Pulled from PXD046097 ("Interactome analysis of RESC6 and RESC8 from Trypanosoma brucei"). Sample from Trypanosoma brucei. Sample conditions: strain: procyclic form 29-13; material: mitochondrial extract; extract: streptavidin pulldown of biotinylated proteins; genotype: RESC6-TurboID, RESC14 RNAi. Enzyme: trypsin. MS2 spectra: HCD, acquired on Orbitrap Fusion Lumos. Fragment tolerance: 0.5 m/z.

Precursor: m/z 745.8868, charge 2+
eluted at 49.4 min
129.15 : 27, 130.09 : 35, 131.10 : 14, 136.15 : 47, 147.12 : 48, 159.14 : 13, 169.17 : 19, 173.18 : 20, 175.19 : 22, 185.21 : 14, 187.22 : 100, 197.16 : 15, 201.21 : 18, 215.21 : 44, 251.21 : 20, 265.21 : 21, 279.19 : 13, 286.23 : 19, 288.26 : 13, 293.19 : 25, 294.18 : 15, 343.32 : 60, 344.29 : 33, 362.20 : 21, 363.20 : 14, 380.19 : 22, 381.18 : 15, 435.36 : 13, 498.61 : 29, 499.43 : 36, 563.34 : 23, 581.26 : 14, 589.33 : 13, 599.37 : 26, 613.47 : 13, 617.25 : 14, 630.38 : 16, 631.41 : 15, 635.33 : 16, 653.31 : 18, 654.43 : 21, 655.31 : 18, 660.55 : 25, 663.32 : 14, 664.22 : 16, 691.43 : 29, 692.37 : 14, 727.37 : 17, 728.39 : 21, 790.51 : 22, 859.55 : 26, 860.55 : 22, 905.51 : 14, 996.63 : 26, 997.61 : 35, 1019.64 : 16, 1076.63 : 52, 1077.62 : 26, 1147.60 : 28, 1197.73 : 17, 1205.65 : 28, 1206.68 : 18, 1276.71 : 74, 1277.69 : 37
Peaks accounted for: 175.19 y1 | 187.22 a2 | 197.16 b2-18 | 215.21 b2 | 286.23 b3 | 288.26 y2 | 435.36 y3 | 563.34 y4 | 691.43 y5 | 692.37 y5 13C | 790.51 y6 | 905.51 y7 | 1019.64 y8 | 1076.63 y9 | 1077.62 y9 13C | 1205.65 y10 | 1206.68 y10 13C | 1276.71 y11 | 1277.69 y11 13C
Call: TIAEGNDVQQFLR 99%
Chemical formula: C64H103N19O22
Mass error: +4.4 ppm
Explained intensity: 36%
Bonds covered: 11 of 12
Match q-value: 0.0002
Protein match: Uncharacterized protein (Tb07.27E10.330, Q57ZH8)
Protein's organism: Trypanosoma brucei
Neutral mass: 1489.759 Da
Residues whose order the peaks leave open: T1-I2